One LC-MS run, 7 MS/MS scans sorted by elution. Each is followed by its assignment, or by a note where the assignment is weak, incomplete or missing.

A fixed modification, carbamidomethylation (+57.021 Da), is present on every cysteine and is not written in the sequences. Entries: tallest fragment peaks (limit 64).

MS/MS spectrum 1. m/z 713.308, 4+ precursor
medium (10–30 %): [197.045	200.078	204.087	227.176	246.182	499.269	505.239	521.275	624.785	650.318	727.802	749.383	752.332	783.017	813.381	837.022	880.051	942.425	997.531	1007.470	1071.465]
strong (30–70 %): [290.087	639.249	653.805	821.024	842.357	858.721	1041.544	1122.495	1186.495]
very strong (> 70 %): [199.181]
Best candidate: LLDDRHDSGLDS(+79.97)MKDEEYEQM(+15.99)VK with an M+1 precursor (prob. 0.75) or LLDDRHDS(+79.97)GLDSMKDEEYEQM(+15.99)VK with an M+1 precursor (prob. 0.15)
Peak annotations (top candidate): 199.181 (a2) | 227.176 (b2) | 246.182 (y2) | 505.239 (b9^2) | 521.275 (y4) | 650.318 (y5) | 653.805 (b12-H3PO4^2) | 749.383 (y6-CH4SO) | 813.381 (y6) | 942.425 (y7) | 1007.470 (y8-CH4SO) | 1071.465 (y8) | 1122.495 (y9-CH4SO) | 1186.495 (y9)

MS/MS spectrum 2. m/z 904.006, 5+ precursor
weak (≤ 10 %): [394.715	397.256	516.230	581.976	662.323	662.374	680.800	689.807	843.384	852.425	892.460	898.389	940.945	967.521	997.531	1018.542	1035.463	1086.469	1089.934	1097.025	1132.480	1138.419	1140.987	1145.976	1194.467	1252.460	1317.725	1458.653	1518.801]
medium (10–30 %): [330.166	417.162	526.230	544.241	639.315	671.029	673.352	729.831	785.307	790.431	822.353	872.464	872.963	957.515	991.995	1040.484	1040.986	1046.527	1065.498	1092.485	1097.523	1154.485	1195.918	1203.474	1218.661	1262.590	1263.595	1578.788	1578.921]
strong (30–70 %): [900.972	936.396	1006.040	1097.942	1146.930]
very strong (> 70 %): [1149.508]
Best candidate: KGAAEEEQQDS(+79.97)GS(+79.97)EPRGDEDDIPLGPQSNVSLLDQHQHLK with an M+2 precursor (prob. 0.90)
Peak annotations: 397.256 (y3) | 581.976 (y15^3) | 662.374 (y5) | 671.029 (y18^3) | 790.431 (y6) | 843.384 (b8) | 872.464 (y15^2) | 872.963 (y15^2+i) | 892.460 (y16-NH3^2) | 900.972 (y16^2) | 957.515 (y17^2) | 997.531 (y18-NH3^2) | 1006.040 (y18^2) | 1018.542 (y8) | 1086.469 (b10) | 1146.930 (b21-H3PO4^2) | 1195.918 (b21^2) | 1203.474 (b22-H3PO4^2) | 1218.661 (y10) | 1252.460 (b22^2) | 1317.725 (y11) | 1518.801 (y13)

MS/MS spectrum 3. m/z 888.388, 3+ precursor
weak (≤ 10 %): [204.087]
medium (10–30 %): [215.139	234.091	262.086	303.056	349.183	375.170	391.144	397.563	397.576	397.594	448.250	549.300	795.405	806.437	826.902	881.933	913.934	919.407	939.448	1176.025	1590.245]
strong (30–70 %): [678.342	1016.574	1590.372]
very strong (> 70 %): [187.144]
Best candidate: TICTFDSSGFESM(+15.99)S(+79.97)PIKETVSSR with an M+1 precursor (prob. 0.75) or TICTFDSSGFES(+79.97)M(+15.99)SPIKETVSSR with an M+1 precursor (prob. 0.20)
Peak annotations (top candidate): 187.144 (a2) | 215.139 (b2) | 234.091 (int(CT-CO)) | 262.086 (int(CT)) | 349.183 (y3) | 375.170 (b3) | 448.250 (y4) | 549.300 (y5) | 678.342 (y6) | 806.437 (y7) | 826.902 (y15-H3PO4^2) | 913.934 (y17-H3PO4^2) | 919.407 (y16^2) | 1016.574 (y9)

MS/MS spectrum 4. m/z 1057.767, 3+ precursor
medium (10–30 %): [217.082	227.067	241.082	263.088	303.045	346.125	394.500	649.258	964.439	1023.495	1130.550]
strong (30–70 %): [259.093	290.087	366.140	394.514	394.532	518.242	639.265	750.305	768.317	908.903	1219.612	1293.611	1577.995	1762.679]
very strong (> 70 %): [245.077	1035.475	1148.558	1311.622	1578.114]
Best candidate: Q(+0.98)EAQNEQTSEPSNM(+15.99)DGNSGDADCFQPAVK (prob. 0.05) or QEAQNEQTSEPSNM(+15.99)DGN(+0.98)SGDADCFQPAVK (prob. 0.05) or QEAQNEQTSEPSNM(+15.99)DGNSGDADCFQPAVK with an M+1 precursor (prob. 0.05) or QEAQNEQTSEPSN(+0.98)M(+15.99)DGNSGDADCFQPAVK (prob. 0.05)
Peak annotations (top candidate): 241.082 (b2-H2O) | 259.093 (b2) | 518.242 (y9^2) | 639.265 (y12-NH3^2) | 964.439 (y8) | 1035.475 (y9)

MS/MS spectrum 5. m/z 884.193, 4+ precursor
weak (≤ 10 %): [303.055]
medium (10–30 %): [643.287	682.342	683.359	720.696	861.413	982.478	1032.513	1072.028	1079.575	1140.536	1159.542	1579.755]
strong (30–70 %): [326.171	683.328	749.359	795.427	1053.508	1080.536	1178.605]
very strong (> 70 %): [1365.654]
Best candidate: SALPVS(+79.97)PSISSAPVPVEIENLPQSPGTDQHDRK with an M+1 precursor (prob. 0.50) or SALPVSPS(+79.97)ISSAPVPVEIENLPQSPGTDQHDRK with an M+1 precursor (prob. 0.15) or SALPVSPSIS(+79.97)SAPVPVEIENLPQSPGTDQHDRK with an M+1 precursor (prob. 0.10) or S(+79.97)ALPVSPSISSAPVPVEIENLPQSPGTDQHDRK with an M+1 precursor (prob. 0.10)
Peak annotations (top candidate): 326.171 (int(PVE)) | 682.342 (int(PVEIEN)) | 683.328 (y12^2) | 683.359 (y5) | 720.696 (y19^3) | 861.413 (y15^2) | 982.478 (y17^2) | 1053.508 (y9) | 1072.028 (y19-NH3^2) | 1079.575 (b12-H3PO4) | 1080.536 (y19^2) | 1140.536 (y10) | 1159.542 (b12-H2O) | 1178.605 (y21^2) | 1365.654 (y12)

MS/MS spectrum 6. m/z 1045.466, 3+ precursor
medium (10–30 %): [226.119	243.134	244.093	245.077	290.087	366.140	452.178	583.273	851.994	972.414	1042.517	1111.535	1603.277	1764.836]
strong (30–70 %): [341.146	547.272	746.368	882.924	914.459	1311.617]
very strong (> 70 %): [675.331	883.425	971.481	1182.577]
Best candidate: GADEEVELEGLEPQDLEAS(+79.97)AGPAAGAAEEAK with an M+1 precursor (prob. 0.90)
Peak annotations: 226.119 (int(PQ)) | 243.134 (int(EL)) | 244.093 (b3) | 245.077 (int(DE)) | 341.146 (int(PQD)) | 547.272 (y5) | 583.273 (int(PQDLE)) | 675.331 (y7) | 746.368 (y8) | 882.924 (y19-H3PO4^2) | 883.425 (y19-H3PO4^2+i) | 914.459 (y10) | 971.481 (y11) | 972.414 (b9) | 1042.517 (y12) | 1111.535 (y13-H3PO4) | 1182.577 (y14-H3PO4) | 1311.617 (y15-H3PO4) | 1764.836 (y19-H3PO4)

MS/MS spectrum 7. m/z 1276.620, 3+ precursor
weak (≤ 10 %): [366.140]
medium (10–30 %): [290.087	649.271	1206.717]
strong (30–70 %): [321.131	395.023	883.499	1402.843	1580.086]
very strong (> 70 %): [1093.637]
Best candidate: VSEPGTSSQQSDEILSESPS(+79.97)PSDPVLPLPALIQEGR with an M+1 precursor (prob. 0.15) or VSEPGTSSQQSDEILSES(+79.97)PSPSDPVLPLPALIQEGR with an M+1 precursor (prob. 0.15) or VSEPGTSSQQSDEILSESPSPS(+79.97)DPVLPLPALIQEGR with an M+1 precursor (prob. 0.05)
Peak annotations (top candidate): 883.499 (y8) | 1093.637 (y10) | 1206.717 (y11) | 1402.843 (y13)

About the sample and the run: Source organism: Homo sapiens. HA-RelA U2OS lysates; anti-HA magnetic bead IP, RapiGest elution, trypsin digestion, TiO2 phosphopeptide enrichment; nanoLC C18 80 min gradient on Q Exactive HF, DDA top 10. Sample conditions: strain: U2OS; material: cells; genotype: stable HA-RelA expression; treatment: etoposide; dose: 50 µM; time: 60 min; medium: DMEM with 10% FBS; extract: anti-HA RelA immunoprecipitation, TiO2 phosphopeptide enrichment. The digestion used trypsin. Fragmentation was carried out by HCD, with Q Exactive HF as the instrument.